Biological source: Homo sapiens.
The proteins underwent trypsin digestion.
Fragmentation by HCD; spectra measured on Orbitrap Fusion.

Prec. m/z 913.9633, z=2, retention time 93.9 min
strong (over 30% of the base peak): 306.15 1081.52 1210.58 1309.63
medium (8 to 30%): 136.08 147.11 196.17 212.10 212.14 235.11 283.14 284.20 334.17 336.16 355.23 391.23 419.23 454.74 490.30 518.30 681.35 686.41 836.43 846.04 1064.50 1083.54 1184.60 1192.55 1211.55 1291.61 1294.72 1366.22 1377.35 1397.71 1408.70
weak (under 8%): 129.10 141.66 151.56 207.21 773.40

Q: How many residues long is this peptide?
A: Length: 17 residues.

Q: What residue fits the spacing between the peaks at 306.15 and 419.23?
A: Subtraction gives 113.08, which matches the residue mass of leucine or isoleucine (L/I) (113.08).

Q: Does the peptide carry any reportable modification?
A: No modification to report.

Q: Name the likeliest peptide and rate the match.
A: YAALVVEPTSDGNYVTK
Reliability: 0.99
Could also be: nothing close

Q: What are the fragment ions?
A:
m/z 129.10: y1-H2O
m/z 136.08: immonium Y
m/z 147.11: y1
m/z 235.11: b2
m/z 284.20: int. ALV
m/z 306.15: b3
m/z 355.23: int. AALV
m/z 391.23: a4
m/z 419.23: b4
m/z 490.30: a5
m/z 518.30: b5
m/z 681.35: y6
m/z 1064.50: y10-NH3
m/z 1081.52: y10
m/z 1192.55: y11-H2O
m/z 1210.58: y11
m/z 1291.61: y12-H2O
m/z 1309.63: y12
m/z 1408.70: y13

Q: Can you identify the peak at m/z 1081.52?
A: What appears at m/z 1081.52 is y10, namely the last 10 residues (PTSDGNYVTK), charge 1+.